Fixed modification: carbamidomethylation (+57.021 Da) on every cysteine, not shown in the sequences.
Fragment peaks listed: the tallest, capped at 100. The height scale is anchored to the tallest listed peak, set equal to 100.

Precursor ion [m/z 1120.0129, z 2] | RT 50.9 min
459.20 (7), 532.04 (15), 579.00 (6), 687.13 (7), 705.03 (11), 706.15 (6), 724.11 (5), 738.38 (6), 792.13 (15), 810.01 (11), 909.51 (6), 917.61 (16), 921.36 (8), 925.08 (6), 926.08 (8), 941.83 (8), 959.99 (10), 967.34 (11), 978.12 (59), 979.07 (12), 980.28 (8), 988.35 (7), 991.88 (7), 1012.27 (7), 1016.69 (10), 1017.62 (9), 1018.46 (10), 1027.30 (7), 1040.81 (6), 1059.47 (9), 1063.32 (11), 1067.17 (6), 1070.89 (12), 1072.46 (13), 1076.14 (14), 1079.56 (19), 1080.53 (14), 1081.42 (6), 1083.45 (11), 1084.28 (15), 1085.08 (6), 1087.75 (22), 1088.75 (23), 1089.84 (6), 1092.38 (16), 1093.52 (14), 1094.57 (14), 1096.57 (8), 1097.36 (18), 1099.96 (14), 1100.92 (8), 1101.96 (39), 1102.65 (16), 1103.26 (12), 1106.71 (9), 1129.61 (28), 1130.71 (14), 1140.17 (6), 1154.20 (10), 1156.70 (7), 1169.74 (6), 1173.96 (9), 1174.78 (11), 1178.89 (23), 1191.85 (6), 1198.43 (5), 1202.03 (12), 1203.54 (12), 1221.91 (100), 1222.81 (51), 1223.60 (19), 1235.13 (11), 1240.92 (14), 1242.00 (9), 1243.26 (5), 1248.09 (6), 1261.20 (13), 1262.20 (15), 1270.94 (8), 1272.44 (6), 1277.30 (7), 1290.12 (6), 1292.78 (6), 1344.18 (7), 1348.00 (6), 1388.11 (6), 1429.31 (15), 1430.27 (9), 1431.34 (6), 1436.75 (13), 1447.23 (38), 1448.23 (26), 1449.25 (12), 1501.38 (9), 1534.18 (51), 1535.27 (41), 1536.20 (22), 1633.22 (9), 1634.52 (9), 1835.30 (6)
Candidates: {"LYISEVSPDQEPAYDGADNR": "90%"}
Modified residues: none; Mass error: +1.6 ppm; Share of listed intensity explained: 27%; Bonds covered: 9 of 19; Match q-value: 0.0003; Observed mass: 2238.011 Da
Peak labels:
| m/z | ion |
|---|---|
| 978.12 | y9 |
| 1534.18 | y14 |
| 1535.27 | y14 isotope |
| 1447.23 | y13 |
| 1448.23 | y13 isotope |
| 792.13 | b7 |
| 532.04 | y5 |
| 1429.31 | b13 |
| 1261.20 | b11 |
| 979.07 | y9 isotope |
| 810.01 | y7 |
| 705.03 | b6 |
| 1063.32 | y19²⁺ |
| 1235.13 | y11 |
| 1430.27 | b13 isotope |
| 1633.22 | y15 |
| 687.13 | b6-H2O |
| 706.15 | b6 isotope |
| 925.08 | y17²⁺ |
| 724.11 | y13²⁺ |
| 1243.26 | b11-H2O |

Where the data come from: Proteins were proteolysed with trypsin. Frag. method: CID. Fragments were measured at unit resolution, so match them within 0.5 m/z.